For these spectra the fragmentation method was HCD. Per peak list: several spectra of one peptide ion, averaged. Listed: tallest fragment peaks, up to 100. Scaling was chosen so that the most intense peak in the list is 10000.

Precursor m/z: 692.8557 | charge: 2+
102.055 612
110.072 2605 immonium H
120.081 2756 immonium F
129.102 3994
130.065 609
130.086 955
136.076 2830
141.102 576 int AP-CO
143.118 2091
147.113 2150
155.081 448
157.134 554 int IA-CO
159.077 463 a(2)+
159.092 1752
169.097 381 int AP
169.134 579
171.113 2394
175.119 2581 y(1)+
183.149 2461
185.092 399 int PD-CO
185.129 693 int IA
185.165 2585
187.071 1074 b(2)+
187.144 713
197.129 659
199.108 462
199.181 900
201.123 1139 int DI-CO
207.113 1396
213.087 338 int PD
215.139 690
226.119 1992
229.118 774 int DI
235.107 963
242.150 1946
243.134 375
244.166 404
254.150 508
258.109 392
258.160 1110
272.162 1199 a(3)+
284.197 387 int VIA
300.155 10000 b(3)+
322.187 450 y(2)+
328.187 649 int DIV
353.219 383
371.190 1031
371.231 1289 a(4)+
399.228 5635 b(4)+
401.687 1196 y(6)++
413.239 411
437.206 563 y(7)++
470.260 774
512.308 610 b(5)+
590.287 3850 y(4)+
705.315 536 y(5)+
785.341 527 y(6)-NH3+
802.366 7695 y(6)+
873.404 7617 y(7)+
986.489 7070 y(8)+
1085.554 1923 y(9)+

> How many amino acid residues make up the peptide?
The peptide has 12 residues.

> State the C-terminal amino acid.
R, that is, arginine.

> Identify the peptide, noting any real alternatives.
ADIVIAPDMHFR
Confidence: confident, 99%

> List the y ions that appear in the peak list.
y1, y2, y4, y5, y6, y7, y8 and y9.

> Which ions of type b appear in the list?
b2, b3, b4 and b5.